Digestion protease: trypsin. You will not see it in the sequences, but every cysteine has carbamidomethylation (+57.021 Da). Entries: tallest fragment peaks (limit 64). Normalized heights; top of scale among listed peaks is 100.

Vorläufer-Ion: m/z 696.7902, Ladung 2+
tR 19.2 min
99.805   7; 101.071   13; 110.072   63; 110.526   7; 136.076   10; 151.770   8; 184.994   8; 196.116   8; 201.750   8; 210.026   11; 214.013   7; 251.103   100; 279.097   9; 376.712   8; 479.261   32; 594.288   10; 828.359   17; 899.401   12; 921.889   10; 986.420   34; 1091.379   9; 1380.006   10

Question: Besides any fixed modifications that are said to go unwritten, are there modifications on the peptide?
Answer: Yes, this peptide carries oxidation on M7 and deamidation on N8.

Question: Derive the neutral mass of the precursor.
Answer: 1391.566 Da, from (m/z − 1.00728) × 2.

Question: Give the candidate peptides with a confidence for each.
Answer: DYQSASM[+15.9949]N[+0.9840]GFGAK, probability 0.99

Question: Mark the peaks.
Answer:
101.071  Q immonium
136.076  Y immonium
251.103  a2
279.097  b2
479.261  y5
594.288  y6
828.359  y8
899.401  y9
986.420  y10

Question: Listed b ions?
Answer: b2.

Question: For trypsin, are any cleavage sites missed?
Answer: Missed sites: 0.

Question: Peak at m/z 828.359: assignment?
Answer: The signal at m/z 828.359 is annotated y8: the last 8 residues (SMNGFGAK), charge 1+.

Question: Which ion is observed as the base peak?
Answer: The peak at m/z 251.103 is assigned to a2, which represents the first 2 residues (DY), charge 1+, minus CO.